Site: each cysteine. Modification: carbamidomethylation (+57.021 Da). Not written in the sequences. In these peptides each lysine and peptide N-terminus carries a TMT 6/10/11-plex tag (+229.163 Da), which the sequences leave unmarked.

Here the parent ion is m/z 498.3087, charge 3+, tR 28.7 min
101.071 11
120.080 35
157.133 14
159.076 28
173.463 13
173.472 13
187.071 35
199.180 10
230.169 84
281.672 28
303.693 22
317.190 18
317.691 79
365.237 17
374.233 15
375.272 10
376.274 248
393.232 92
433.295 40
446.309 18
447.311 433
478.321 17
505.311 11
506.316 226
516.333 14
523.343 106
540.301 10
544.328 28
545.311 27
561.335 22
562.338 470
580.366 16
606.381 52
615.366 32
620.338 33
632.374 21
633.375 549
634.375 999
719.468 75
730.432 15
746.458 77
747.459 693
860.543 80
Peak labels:
ion	m/z
y1	376.274
y2	447.311
y3	562.338
y3 2+	281.672
y4	633.375
y4 2+	317.190
y5	746.458
b1	393.232
b2	506.316
b3	634.375
b4	747.459
b5	860.543
y3-H2O	544.328
y3-NH3	545.311
y4-H2O	615.366
b4-NH3	730.432
a1	365.237
a2	478.321
a3	606.381
a4	719.468
int(AN[Deamidated]-CO)	159.076
int(AN[Deamidated])	187.071
Imm-Q	101.071
intact tag	230.169
Likeliest peptide: YLQLLAN[Deamidated]AK, probability 0.99
Molecular formula: C64[13C]8H119N13[15N]2O18
Theoretical neutral mass: 1491.9067 Da
Mass error: -1.6 ppm
Explained intensity: 90%
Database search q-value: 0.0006
Source protein: Uncharacterized protein (CTHT_0060200, G0SEZ1)
Location: 78-86
Precursor neutral mass: 1491.904 Da
Order not shown by the fragments: none

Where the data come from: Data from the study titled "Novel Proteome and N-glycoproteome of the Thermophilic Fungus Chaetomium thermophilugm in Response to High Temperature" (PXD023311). Derived from Thermochaetoides thermophila. Experimental condition: strain: CGMCC 3.17990; material: mycelium; medium: CCM medium; time: 3 days growth; temperature: 30, 50 and 55 °C mixed in one TMT set; fraction: 16. Peptides were generated by digestion with trypsin. Measured on Q Exactive Plus (HCD).